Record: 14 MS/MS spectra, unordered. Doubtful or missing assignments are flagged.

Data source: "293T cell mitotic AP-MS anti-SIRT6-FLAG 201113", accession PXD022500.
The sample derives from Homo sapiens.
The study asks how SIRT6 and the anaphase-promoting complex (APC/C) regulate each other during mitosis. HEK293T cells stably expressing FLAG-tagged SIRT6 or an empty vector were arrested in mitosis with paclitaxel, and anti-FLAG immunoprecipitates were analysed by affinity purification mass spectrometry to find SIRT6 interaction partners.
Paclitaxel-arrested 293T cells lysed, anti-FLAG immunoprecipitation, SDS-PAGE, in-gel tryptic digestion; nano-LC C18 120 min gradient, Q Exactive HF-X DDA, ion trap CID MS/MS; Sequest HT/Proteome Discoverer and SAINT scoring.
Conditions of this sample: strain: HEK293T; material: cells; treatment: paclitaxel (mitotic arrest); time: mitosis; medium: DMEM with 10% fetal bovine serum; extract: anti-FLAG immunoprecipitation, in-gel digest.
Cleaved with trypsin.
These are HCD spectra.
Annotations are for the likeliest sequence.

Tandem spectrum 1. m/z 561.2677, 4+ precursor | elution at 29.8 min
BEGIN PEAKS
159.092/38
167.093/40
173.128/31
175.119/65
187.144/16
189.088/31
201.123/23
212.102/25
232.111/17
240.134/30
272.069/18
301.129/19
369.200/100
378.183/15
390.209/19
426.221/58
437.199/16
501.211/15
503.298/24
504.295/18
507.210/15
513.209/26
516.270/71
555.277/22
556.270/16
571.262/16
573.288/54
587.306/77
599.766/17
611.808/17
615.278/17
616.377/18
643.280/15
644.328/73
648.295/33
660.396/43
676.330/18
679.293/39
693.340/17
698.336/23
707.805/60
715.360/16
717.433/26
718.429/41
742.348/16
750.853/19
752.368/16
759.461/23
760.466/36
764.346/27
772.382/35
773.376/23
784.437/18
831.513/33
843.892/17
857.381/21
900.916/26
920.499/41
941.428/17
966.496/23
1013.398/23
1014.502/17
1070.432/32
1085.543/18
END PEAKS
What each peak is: 175.119 y1 | 369.200 y2 | 426.221 y3 | 573.288 y4 | 644.328 y5 | 772.382 y6 | 1014.502 y8 | 1085.543 y9 | 611.808 y10++ | 693.340 y11++ | 750.853 y12++ | 843.892 y13++ | 900.916 y14++ | 556.270 b5 | 742.348 b6 | 857.381 b7 | 679.293 b11++ | 555.277 y4-H2O | 378.183 y6-NH3++ | 189.088 a2 | 501.211 int(YHAE) | 513.209 int(PNWD) | 159.092 imm. W
Call: SEKPNWDYHAEIQAFGH[Carbamidomethyl]R
Confidence: tentative
Not ruled out: SEKPNWDYHAE[Carbamidomethyl]IQAFGHR - speculative; SEKPNWDYH[Carbamidomethyl]AEIQAFGHR - speculative
Same sequence; the site is what is uncertain.
Precursor neutral mass: 2241.042 Da

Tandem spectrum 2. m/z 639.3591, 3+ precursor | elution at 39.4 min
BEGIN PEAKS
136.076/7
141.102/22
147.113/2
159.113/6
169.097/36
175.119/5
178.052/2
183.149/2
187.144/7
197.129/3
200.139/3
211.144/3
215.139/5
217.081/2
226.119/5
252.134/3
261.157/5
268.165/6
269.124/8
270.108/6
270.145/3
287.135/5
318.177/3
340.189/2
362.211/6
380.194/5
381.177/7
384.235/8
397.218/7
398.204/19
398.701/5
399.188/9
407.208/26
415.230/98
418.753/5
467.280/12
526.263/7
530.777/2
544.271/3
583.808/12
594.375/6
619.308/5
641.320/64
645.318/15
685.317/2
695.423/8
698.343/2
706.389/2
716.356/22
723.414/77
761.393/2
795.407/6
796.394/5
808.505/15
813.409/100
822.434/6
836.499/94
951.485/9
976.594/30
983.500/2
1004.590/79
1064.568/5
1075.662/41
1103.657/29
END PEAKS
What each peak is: 147.113 y1 | 261.157 y2 | 318.177 y3 | 415.230 y4 | 544.271 y5 | 645.318 y6 | 716.356 y7 | 813.409 y8 | 407.208 y8++ | 384.235 b3 | 594.375 b5 | 723.414 b6 | 362.211 b6++ | 836.499 b7 | 418.753 b7++ | 467.280 b8++ | 1004.590 b9 | 1103.657 b10 | 397.218 y4-H2O | 398.204 y4-NH3 | 526.263 y5-H2O | 698.343 y7-H2O | 706.389 b6-NH3 | 200.139 a2 | 695.423 a6 | 808.505 a7 | 976.594 a9 | 1075.662 a10 | 141.102 int(PA-CO) | 169.097 int(PA) | 183.149 int(PL-CO) | 197.129 int(VP) | 211.144 int(PL) | 252.134 int(PAT-H2O) | 268.165 int(PAV) | 269.124 int(PGN) | 270.145 int(PAT) | 340.189 int(PLE) | 399.188 int(PATE)
Call: [Carbamidomethyl]-GLRPLELPAVPATEPGNK
Confidence: fair
Precursor neutral mass: 1915.055 Da

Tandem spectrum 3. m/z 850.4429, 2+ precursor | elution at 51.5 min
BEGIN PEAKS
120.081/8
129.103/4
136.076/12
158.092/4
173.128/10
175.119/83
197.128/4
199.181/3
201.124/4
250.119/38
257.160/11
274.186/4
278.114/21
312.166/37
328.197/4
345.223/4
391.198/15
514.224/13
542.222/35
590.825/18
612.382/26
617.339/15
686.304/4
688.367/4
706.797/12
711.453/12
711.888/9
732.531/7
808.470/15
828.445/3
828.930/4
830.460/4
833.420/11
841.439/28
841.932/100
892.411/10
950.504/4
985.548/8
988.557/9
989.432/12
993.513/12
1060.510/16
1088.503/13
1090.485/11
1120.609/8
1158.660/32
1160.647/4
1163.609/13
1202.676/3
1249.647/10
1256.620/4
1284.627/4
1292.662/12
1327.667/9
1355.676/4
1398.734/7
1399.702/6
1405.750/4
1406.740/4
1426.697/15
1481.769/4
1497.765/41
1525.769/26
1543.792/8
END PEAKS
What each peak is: 175.119 y1 | 274.186 y2 | 345.223 y3 | 612.382 y6 | 711.453 y7 | 988.557 y9 | 1158.660 y11 | 711.888 y13++ | 278.114 b2 | 391.198 b3 | 542.222 b4 | 989.432 b8 | 1088.503 b9 | 1284.627 b11 | 1355.676 b12 | 1426.697 b13 | 1525.769 b14 | 158.092 y1-NH3 | 257.160 y2-NH3 | 328.197 y3-NH3 | 808.470 y8-NH3 | 1292.662 y12-NH3 | 1405.750 y13-NH3 | 250.119 a2 | 514.224 a4 | 1060.510 a9 | 1327.667 a12 | 1497.765 a14 | 841.439 precursor-H2O++ | 841.932 precursor-NH3++ | 197.128 int(VP) | 136.076 imm. Y
Call: NYLEGIYNVPVAAVR + a sodium ion in place of a proton (+21.982 Da) (site open)
Confidence: good
Species: Homo sapiens
Precursor neutral mass: 1698.871 Da

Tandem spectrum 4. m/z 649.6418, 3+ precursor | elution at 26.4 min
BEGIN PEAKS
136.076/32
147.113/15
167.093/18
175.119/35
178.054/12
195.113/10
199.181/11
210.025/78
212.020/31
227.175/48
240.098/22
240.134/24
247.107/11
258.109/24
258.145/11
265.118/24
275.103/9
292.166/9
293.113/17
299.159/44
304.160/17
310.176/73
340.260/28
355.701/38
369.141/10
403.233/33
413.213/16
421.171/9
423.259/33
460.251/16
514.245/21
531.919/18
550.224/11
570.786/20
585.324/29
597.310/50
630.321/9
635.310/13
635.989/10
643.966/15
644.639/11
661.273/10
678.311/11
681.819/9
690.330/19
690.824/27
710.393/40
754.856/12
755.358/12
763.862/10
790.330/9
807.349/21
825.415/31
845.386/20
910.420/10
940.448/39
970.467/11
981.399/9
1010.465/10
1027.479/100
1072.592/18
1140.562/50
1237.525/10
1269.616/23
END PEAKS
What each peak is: 175.119 y1 | 304.160 y2 | 403.233 y3 | 597.310 y4 | 299.159 y4++ | 710.393 y5 | 355.701 y5++ | 825.415 y6 | 413.213 y6++ | 940.448 y7 | 1027.479 y8 | 514.245 y8++ | 1140.562 y9 | 570.786 y9++ | 1269.616 y10 | 635.310 y10++ | 763.862 y12++ | 845.386 y13++ | 258.145 b2 | 678.311 b5 | 807.349 b6 | 1237.525 b10 | 1010.465 y8-NH3 | 690.330 y11-H2O++ | 690.824 y11-NH3++ | 754.856 y12-H2O++ | 240.134 b2-H2O | 661.273 b5-NH3 | 790.330 b6-NH3 | 643.966 precursor-NH3+++ | 240.098 int(EQ-H2O) | 258.109 int(EQ) | 265.118 int(EY-CO) | 275.103 int(EY-H2O) | 293.113 int(EY) | 421.171 int(YEQ) | 136.076 imm. Y | 755.358 y12-H2O++ M+1
Call: KEYEQELSDDLH[Carbamidomethyl]VER
Confidence: fair
Precursor neutral mass: 1945.904 Da

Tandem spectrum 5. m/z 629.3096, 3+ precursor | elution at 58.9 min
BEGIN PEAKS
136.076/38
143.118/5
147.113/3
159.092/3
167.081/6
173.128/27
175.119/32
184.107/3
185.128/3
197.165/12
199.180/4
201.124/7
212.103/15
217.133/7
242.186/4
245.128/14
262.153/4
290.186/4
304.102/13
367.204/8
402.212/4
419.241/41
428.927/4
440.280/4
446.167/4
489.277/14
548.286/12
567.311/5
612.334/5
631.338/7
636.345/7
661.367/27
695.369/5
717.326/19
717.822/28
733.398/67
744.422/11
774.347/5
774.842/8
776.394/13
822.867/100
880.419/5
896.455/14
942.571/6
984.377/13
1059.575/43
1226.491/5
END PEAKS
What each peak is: 175.119 y1 | 419.241 y3 | 548.286 y4 | 661.367 y5 | 776.394 y6 | 717.326 y11++ | 774.347 y12++ | 822.867 y13++ | 242.186 b2 | 402.212 y3-NH3 | 446.167 int(PNPD[Cation:Na]) | 717.822 y11++ M+1 | 774.842 y12++ M+1
Call: KIPNPDFFEDLEPFR with a sodium ion in place of a proton (+21.982 Da) (unlocalised)
Confidence: good
Species: Homo sapiens
Precursor neutral mass: 1884.907 Da

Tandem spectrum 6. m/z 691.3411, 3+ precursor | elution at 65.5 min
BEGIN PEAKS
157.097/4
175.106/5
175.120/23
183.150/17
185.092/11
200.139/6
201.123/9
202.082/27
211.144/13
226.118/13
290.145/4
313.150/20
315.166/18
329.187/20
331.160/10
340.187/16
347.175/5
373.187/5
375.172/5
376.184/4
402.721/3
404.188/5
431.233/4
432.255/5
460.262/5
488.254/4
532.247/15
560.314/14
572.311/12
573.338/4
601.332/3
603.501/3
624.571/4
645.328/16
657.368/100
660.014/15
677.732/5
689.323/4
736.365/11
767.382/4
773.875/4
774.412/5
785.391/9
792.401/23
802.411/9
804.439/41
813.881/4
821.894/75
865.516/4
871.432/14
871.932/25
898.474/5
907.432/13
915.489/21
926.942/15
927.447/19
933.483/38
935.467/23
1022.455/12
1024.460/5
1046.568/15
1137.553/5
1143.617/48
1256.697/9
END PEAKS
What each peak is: 175.120 y1 | 290.145 y2 | 404.188 y3 | 532.247 y4 | 645.328 y5 | 792.401 y6 | 821.894 y13++ | 871.432 y14++ | 935.467 y15++ | 331.160 b3 | 802.411 b7 | 915.489 b8 | 1143.617 b10 | 926.942 y15-NH3++ | 185.092 b2-H2O | 313.150 b3-H2O | 785.391 b7-NH3 | 898.474 b8-NH3 | 175.106 a2 | 774.412 a7 | 373.187 int(PQF) | 871.932 y14++ M+1 | 927.447 y15-NH3++ M+1
Call: TTQVPQFILDDFIQNDR + a sodium ion in place of a proton (+21.982 Da) (site open)
Confidence: good
Species: Homo sapiens
Precursor neutral mass: 2071.001 Da

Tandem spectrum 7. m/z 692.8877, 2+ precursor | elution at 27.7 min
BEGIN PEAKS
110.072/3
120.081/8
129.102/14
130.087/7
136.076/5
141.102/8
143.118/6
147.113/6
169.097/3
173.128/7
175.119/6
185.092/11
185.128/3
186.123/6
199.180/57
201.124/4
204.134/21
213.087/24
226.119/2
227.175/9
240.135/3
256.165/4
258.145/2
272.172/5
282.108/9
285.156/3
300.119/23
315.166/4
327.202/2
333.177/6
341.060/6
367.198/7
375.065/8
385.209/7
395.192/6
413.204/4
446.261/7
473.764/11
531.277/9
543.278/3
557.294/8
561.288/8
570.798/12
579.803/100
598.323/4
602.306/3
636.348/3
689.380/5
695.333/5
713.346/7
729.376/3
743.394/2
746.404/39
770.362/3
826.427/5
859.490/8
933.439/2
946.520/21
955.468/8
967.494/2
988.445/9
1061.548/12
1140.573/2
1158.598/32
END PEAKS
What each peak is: 147.113 y1 | 333.177 y2 | 446.261 y3 | 561.288 y4 | 689.380 y5 | 746.404 y6 | 859.490 y7 | 946.520 y8 | 473.764 y8++ | 1061.548 y9 | 531.277 y9++ | 1158.598 y10 | 579.803 y10++ | 636.348 y11++ | 227.175 b2 | 129.102 y1-H2O | 130.087 y1-NH3 | 315.166 y2-H2O | 543.278 y4-H2O | 729.376 y6-NH3 | 570.798 y10-H2O++ | 199.180 a2 | 173.128 int(SI-CO) | 185.092 int(PD-CO) | 186.123 int(GK) | 201.124 int(SI) | 213.087 int(PD) | 240.135 int(SIG-H2O) | 258.145 int(SIG) | 282.108 int(PDS-H2O) | 300.119 int(PDS) | 413.204 int(IPDS) | 598.323 int(PDSIGK)
Call: LIPDSIGKDIE[Carbamidomethyl]K
Confidence: fair
Precursor neutral mass: 1383.761 Da

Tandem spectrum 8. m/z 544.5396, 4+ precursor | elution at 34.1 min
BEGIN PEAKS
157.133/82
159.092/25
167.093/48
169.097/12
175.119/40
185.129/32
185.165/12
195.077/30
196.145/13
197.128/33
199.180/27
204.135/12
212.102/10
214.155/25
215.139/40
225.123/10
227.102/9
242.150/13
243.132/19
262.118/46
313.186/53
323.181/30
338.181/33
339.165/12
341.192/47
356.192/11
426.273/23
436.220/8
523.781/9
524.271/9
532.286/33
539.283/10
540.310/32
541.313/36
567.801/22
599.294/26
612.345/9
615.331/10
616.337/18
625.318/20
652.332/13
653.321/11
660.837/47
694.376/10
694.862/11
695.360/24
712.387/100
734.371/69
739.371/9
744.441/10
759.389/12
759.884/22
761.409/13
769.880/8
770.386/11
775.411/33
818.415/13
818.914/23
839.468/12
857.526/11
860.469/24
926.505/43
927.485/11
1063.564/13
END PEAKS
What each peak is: 341.192 y2 | 541.313 y4 | 612.345 y5 | 839.468 y7 | 1063.564 y9 | 532.286 y9++ | 567.801 y10++ | 660.837 y12++ | 734.371 y13++ | 769.880 y14++ | 818.415 y15++ | 185.129 b2 | 313.186 b3 | 426.273 b4 | 540.310 b5 | 926.505 b9 | 625.318 b12++ | 323.181 y2-H2O | 523.781 y9-NH3++ | 652.332 y12-NH3++ | 157.133 a2 | 356.192 int(QIN) | 770.386 y14++ M+1 | 818.914 y15++ M+1
Call: AIQINPAFADAHSNLASIH[Carbamidomethyl]K
Confidence: tentative
Not ruled out: AIQINPAFADAHSNLASIHK[Carbamidomethyl] - speculative
Same sequence; the site is what is uncertain.
Precursor neutral mass: 2174.129 Da

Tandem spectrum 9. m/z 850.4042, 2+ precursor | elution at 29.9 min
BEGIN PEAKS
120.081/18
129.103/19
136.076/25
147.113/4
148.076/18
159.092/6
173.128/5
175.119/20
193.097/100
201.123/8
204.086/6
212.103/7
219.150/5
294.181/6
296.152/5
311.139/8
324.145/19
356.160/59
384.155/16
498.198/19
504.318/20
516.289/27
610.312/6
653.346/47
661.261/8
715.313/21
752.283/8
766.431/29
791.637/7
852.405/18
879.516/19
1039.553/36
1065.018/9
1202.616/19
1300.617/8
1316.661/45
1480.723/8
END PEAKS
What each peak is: 175.119 y1 | 516.289 y4 | 653.346 y5 | 766.431 y6 | 879.516 y7 | 1039.553 y8 | 1202.616 y9 | 1316.661 y10 | 384.155 b2 | 498.198 b3 | 661.261 b4 | 193.097 a1 | 356.160 a2 | 136.076 imm. Y
Call: [Carbamidomethyl]-YYNYC[Carbamidomethyl]LIHNVQR
Confidence: tentative
Precursor neutral mass: 1698.794 Da

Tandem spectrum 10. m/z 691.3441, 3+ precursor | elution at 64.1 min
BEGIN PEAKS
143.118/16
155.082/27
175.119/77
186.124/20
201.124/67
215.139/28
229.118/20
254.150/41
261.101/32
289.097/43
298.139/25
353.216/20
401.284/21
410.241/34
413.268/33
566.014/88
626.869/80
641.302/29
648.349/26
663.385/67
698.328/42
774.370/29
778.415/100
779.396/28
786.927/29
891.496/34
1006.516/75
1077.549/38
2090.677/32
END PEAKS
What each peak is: 175.119 y1 | 401.284 y3 | 663.385 y5 | 778.415 y6 | 891.496 y7 | 1006.516 y8 | 1077.549 y9 | 289.097 b2 | 641.302 b6 | 698.328 b7 | 261.101 a2 | 155.082 int(PG) | 201.124 int(DI-CO) | 229.118 int(DI) | 254.150 int(PGV) | 298.139 int(PAE) | 353.216 int(PGVV) | 410.241 int(PGVVG)
Call: [Carbamidomethyl]-C[Carbamidomethyl]APGVVGPAEADIDFDIIR
Confidence: tentative
Precursor neutral mass: 2071.010 Da

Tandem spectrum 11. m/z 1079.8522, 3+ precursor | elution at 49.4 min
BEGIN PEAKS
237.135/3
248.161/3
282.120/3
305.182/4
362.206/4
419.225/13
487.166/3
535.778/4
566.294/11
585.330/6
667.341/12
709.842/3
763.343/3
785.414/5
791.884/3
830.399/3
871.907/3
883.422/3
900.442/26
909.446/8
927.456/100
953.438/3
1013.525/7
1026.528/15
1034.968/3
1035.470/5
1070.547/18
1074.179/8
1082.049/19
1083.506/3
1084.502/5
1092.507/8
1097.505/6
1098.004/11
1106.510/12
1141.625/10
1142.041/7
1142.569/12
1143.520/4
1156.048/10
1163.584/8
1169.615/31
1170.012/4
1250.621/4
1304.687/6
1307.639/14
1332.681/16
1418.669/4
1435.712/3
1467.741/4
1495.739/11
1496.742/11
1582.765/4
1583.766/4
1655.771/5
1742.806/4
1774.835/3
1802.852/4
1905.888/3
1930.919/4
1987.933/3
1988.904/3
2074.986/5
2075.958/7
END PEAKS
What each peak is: 248.161 y2 | 305.182 y3 | 362.206 y4 | 419.225 y5 | 566.294 y6 | 667.341 y7 | 830.399 y8 | 927.456 y9 | 585.330 b5 | 785.414 b7 | 900.442 b8 | 1156.048 b20++ | 909.446 y9-H2O | 883.422 b8-NH3 | 1074.179 precursor-NH3+++ | 487.166 int(YYC[Carbamidomethyl])
Call: ISRVEAEDVGVYYC[Carbamidomethyl]AN[Deamidated]LQELPYTFGGGTK
Confidence: fair
Not ruled out: ISRVEAEDVGVYYC[Carbamidomethyl]ANLQ[Deamidated]ELPYTFGGGTK - speculative
Same sequence; the site is what is uncertain.
Precursor neutral mass: 3236.535 Da

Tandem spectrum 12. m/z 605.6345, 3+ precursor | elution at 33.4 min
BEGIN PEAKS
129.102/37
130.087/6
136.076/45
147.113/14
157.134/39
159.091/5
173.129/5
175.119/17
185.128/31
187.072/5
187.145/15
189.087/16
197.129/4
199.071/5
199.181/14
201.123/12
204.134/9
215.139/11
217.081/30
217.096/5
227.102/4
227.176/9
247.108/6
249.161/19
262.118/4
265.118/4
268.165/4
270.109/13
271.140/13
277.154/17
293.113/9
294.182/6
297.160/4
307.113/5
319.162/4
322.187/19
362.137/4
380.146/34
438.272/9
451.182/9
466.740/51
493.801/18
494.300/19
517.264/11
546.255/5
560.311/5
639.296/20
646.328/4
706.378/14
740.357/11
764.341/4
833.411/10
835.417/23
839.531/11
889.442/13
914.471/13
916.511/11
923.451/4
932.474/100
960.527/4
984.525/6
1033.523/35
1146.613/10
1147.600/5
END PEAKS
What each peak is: 147.113 y1 | 294.182 y2 | 494.300 y4 | 185.128 b2 | 129.102 y1-H2O | 130.087 y1-NH3 | 277.154 y2-NH3 | 546.255 b5-H2O | 157.134 a2 | 136.076 imm. Y
Call: LASEYLTPEEM[Carbamidomethyl]VTFK
Confidence: speculative
Not ruled out: LASE[Carbamidomethyl]YLTPEEMVTFK - speculative; LASEYLTPE[Carbamidomethyl]EMVTFK - speculative; LASEYLTPEE[Carbamidomethyl]MVTFK - speculative
Same sequence; the site is what is uncertain.
Precursor neutral mass: 1813.882 Da

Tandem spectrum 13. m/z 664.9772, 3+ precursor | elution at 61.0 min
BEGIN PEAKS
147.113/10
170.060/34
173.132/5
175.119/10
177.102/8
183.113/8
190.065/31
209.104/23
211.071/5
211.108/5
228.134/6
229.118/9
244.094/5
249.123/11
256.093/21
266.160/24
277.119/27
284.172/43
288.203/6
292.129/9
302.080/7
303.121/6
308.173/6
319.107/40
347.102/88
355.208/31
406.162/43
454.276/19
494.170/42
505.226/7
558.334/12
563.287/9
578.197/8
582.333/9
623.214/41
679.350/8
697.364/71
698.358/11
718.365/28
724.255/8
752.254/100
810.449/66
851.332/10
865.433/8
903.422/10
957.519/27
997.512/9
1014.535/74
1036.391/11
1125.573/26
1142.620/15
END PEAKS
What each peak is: 147.113 y1 | 284.172 y2 | 355.208 y3 | 454.276 y4 | 582.333 y5 | 697.364 y6 | 810.449 y7 | 957.519 y8 | 1014.535 y9 | 347.102 b2 | 494.170 b3 | 623.214 b4 | 752.254 b5 | 851.332 b6 | 1036.391 b8 | 266.160 y2-H2O | 679.350 y6-H2O | 997.512 y9-NH3 | 1125.573 y10-NH3 | 563.287 y10-NH3++ | 190.065 a1 | 319.107 a2 | 209.104 int(AH) | 211.108 int(EV-H2O) | 228.134 int(VQ) | 229.118 int(EV) | 244.094 int(DQ) | 249.123 int(EF-CO) | 277.119 int(EF) | 308.173 int(VAH) | 406.162 int(EFE) | 505.226 int(FEEV)
Call: [Carbamidomethyl]-C[Carbamidomethyl]EFEEVQGFLDQVAHK
Confidence: fair
Precursor neutral mass: 1991.910 Da

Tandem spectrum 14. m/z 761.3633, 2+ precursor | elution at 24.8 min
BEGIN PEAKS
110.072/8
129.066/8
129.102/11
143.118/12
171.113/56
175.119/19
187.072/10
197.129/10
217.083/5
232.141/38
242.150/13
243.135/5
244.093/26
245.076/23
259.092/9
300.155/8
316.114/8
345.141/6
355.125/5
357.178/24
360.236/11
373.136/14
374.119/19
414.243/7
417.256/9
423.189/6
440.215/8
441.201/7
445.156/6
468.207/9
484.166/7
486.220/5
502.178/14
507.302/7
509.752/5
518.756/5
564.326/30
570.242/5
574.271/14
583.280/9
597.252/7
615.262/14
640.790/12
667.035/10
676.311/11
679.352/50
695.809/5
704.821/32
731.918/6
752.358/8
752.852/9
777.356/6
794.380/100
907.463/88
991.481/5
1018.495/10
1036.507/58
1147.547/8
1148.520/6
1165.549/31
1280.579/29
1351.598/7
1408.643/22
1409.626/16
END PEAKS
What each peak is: 175.119 y1 | 232.141 y2 | 417.256 y3 | 564.326 y4 | 679.352 y5 | 794.380 y6 | 907.463 y7 | 1036.507 y8 | 518.756 y8++ | 1165.549 y9 | 583.280 y9++ | 1280.579 y10 | 640.790 y10++ | 676.311 y11++ | 1408.643 y12 | 704.821 y12++ | 171.113 b2 | 242.150 b3 | 357.178 b4 | 486.220 b5 | 615.262 b6 | 777.356 y6-NH3 | 1018.495 y8-H2O | 509.752 y8-H2O++ | 1147.547 y9-H2O | 1148.520 y9-NH3 | 574.271 y9-H2O++ | 695.809 y12-H2O++ | 468.207 b5-H2O | 597.252 b6-H2O | 143.118 a2 | 752.358 precursor-H2O++ | 752.852 precursor-NH3++ | 129.066 int(GA) | 187.072 int(AD) | 217.083 int(DE-CO) | 243.135 int(EI) | 244.093 int(GAD) | 245.076 int(DE) | 259.092 int(EE) | 316.114 int(ADE) | 373.136 int(GADE) | 374.119 int(DEE) | 445.156 int(ADEE)
Call: IGADEEIDDFK[Carbamidomethyl]GR
Confidence: fair
Not ruled out: IGADEEIDD[Carbamidomethyl]FKGR - speculative
Same sequence; the site is what is uncertain.
Precursor neutral mass: 1520.712 Da